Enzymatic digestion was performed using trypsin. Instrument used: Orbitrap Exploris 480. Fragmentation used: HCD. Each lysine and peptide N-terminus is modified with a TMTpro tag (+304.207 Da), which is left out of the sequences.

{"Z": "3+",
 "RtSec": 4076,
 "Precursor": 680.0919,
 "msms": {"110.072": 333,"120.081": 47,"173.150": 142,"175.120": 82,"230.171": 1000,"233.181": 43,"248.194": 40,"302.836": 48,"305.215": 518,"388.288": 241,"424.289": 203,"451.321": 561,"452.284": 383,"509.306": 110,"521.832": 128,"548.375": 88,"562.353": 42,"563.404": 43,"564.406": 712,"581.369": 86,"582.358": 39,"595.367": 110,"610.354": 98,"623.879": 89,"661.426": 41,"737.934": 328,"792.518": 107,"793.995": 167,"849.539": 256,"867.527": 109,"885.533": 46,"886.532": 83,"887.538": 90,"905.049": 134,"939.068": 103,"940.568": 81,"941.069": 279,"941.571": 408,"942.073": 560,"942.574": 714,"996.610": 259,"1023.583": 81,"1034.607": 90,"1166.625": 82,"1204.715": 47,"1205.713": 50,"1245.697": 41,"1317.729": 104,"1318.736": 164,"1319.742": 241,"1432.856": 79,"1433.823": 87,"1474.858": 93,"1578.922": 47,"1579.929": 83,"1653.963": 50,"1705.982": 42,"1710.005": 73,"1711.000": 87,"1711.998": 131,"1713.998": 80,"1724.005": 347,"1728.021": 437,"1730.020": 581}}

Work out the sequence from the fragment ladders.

The 3+ precursor at m/z 680.0919 corresponds to a neutral mass of 2037.254 Da.

Start at 19.018 (water plus a proton) and follow the y series from the C-terminus:
y1 451.321: +432.303 = K(+304.21)
y2 564.406: +113.085 = L/I
y4 792.518: +228.112 = a gap consistent with D + L/I, or E + V, or M + P
y5 849.539: +57.021 = G
y6 996.610: +147.071 = F
Gap from the last y ion to MH+: 1041.65 = a stretch that the mass alone does not identify

Series: b; read from: N-terminus; start: a proton (1.007):
b1 452.284: +451.277 = F with the terminal +304.21
b2 509.306: +57.022 = G
b3 610.354: +101.048 = T
b(n) 1474.858: +864.504 = a stretch that the mass alone does not identify
Subtracting water and the last b ion from MH+: 545.39 = a gap consistent with K(+304.21) + L/I

Joining the ladders at b 610.354 and y 996.610: 432.30 = K(+304.21)

Partial sequence: FGTKFG<228.112>LK. I and L are not distinguished.

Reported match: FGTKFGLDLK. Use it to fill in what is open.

- LD: calculated 228.111, observed 228.112
Total: 2037.244 Da calculated, 2037.254 Da from the precursor.

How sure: confident, 99%
Fragment annotation: 120.081 [immonium F], 305.215 [tag ion], 424.289 [a1], 451.321 [y1], 452.284 [b1], 509.306 [b2], 521.832 [b4++], 564.406 [y2], 582.358 [a3], 595.367 [b5++], 610.354 [b3], 623.879 [b6++], 661.426 [y3-H2O], 737.934 [b8++], 792.518 [y4], 793.995 [y9++], 849.539 [y5], 996.610 [y6], 1474.858 [b8]